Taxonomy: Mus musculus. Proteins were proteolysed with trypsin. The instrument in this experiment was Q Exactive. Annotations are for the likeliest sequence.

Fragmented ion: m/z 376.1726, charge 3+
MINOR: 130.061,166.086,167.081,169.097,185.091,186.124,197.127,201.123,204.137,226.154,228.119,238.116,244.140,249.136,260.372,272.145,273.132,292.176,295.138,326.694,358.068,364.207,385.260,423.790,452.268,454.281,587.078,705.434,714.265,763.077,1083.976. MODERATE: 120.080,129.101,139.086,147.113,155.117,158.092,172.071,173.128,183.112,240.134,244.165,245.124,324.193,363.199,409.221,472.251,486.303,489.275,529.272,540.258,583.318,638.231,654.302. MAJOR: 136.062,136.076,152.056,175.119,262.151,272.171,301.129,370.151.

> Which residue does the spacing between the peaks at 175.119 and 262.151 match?
The spacing comes out at 87.032. That corresponds to serine (S), residue mass 87.032.

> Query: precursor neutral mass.
1125.496 Da [(m/z − 1.00728) × 3].

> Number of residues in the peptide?
Residues: 9.

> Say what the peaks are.
175.119: y(1) +R; 262.151: y(2) +S; 489.275: y(4) +NI; 301.129: b(2) +YH; 638.231: b(5) +S[Phospho]LG; 158.092: y(1)-NH3; 244.140: y(2)-H2O; 245.124: y(2)-NH3; 472.251: y(4)-NH3; 529.272: y(5)-NH3; 370.151: b(3)-H3PO4; 540.258: b(5)-H3PO4; 654.302: b(6)-H3PO4; 273.132: a(2); 172.071: int. GN; 173.128: int. IS-CO; 183.112: int. IS-H2O; 201.123: int. IS; 136.076: immonium Y

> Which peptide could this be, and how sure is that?
YHS[Phospho]LGNISR
Conf.: 99%

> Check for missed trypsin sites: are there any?
Count: 0.

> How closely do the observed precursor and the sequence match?
Error in ppm: -0.8 (calculated m/z 376.1729).

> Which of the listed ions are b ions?
b2 and b5.

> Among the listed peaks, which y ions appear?
y1, y2 and y4.